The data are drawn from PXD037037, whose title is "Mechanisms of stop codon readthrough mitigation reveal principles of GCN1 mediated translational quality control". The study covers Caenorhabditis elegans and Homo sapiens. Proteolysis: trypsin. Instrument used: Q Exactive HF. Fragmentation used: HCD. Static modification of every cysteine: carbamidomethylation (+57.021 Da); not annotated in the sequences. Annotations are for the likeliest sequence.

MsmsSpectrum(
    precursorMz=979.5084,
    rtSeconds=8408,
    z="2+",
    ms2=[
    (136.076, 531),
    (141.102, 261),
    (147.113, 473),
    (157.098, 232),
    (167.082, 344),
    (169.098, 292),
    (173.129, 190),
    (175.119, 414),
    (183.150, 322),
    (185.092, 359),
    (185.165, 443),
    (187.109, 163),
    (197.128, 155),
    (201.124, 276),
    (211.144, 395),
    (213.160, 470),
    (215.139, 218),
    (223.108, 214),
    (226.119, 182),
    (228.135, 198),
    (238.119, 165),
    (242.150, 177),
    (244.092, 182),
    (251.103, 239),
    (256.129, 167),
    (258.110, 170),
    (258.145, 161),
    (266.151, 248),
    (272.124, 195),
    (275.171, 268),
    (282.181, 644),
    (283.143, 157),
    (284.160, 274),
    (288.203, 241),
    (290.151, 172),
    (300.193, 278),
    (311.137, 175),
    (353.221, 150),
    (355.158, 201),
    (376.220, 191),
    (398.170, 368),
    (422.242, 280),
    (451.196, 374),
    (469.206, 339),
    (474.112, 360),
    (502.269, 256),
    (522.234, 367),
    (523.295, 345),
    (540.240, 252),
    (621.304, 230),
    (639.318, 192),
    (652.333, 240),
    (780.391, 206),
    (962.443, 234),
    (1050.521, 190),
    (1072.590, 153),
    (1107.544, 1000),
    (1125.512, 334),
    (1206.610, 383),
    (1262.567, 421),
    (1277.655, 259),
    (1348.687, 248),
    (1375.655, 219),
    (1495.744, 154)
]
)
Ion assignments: 147.113 y1 | 275.171 y3 | 422.242 y4 | 523.295 y5 | 652.333 y6 | 780.391 y7 | 1050.521 y10 | 1107.544 y11 | 1206.610 y12 | 1277.655 y13 | 639.318 y13^2+ | 1348.687 y14 | 1495.744 y15 | 213.160 b2 | 300.193 b3 | 201.124 y2-NH3 | 258.145 y3-NH3 | 282.181 b3-H2O | 185.165 a2 | 157.098 internal-VG | 223.108 internal-SY-CO | 228.135 internal-AVG | 242.150 internal-AAV | 251.103 internal-SY | 258.110 internal-QE | 283.143 internal-YF-CO | 290.151 internal-FAA | 311.137 internal-YF | 398.170 internal-SYF | 469.206 internal-SYFA | 136.076 imm(Y)
Candidate sequences:
1. VISYFAAVGAAQQETFGAK (almost certain, 99%)
Precursor mass error: +3.9 ppm | From protein: Myosin-2 (myo-2, P12845) | Observed mass: 1957.002 Da | Order not shown by the fragments: V1-I2, A10-Q12, G17-A18